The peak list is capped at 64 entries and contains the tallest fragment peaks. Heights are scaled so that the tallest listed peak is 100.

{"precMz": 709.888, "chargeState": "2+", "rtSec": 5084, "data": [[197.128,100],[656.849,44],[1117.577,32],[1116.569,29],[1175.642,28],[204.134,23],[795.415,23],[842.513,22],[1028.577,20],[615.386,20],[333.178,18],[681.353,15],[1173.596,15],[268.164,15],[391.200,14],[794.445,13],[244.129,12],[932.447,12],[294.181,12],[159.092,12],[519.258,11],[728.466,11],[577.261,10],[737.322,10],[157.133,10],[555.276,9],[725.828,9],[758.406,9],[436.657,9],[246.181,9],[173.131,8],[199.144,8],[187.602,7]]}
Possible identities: {"DKFE(+57.02)NIGAQLVK": "90%"}
Explained intensity: 29%
Bond coverage: 7 of 11
Observed mass: 1417.761 Da
Order not fixed by the main ion series: D1-K2, G7-A8, Q9-L10, V11-K12
Ion assignments: 246.181 = y2, 615.386 = y6, 728.466 = y7, 842.513 = y8, 1028.577 = y9, 1175.642 = y10, 244.129 = b2, 391.200 = b3, 577.261 = b4, 932.447 = b8, 1173.596 = b10

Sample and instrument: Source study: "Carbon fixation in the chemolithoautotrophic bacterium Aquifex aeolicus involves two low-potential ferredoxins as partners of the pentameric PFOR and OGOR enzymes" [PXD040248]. Sample species: Aquifex aeolicus. Sample details: strain: VF5; material: cells; medium: SME mineral medium with H2/CO2 and thiosulfate; time: late exponential phase; extract: soluble fraction. The enzyme used for digestion was trypsin. Spectra were acquired by HCD fragmentation; the instrument was Q Exactive.